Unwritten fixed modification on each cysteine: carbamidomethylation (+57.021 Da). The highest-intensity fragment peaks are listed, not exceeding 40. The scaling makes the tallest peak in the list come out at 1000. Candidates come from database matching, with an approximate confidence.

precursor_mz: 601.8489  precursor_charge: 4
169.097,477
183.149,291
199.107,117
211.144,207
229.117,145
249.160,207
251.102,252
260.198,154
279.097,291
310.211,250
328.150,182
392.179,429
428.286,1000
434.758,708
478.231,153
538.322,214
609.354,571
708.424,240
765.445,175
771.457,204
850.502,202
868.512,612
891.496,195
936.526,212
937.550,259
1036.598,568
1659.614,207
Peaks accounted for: y2 +IK (260.20) | y4 +PA (428.29) | y7 +TEI (771.46) | y8 +P (868.51) | y8++ (434.76) | y10 +PA (1036.60) | b8 (765.45) | y8-H2O (850.50) | int. PA (169.10) | int. PL-CO (183.15) | int. PT (199.11) | int. PL (211.14) | int. LD (229.12) | int. DY-CO (251.10) | int. DY (279.10) | int. VPL (310.21) | int. PTE (328.15) | int. IDY (392.18) | int. PLVLD (538.32) | int. PLVLDA (609.35)
Proposed peptides:
  GVPLVLDAVIDYLPAPTEIPAIK | 0.90
Mods: none
Precursor error: -0.0 ppm
Explained intensity: 83%
Backbone bonds with an ion: 6 of 22
Protein: Elongation factor G 1 (fusA, Q9HWD2)
Species: Pseudomonas aeruginosa
Neutral mass: 2403.366 Da

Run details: Sample: Pseudomonas aeruginosa PAO1. Experimental condition: material: cells; medium: M9 minimal medium; time: 16 h (mid-log phase). Digestion: trypsin. Which instrument? Q Exactive.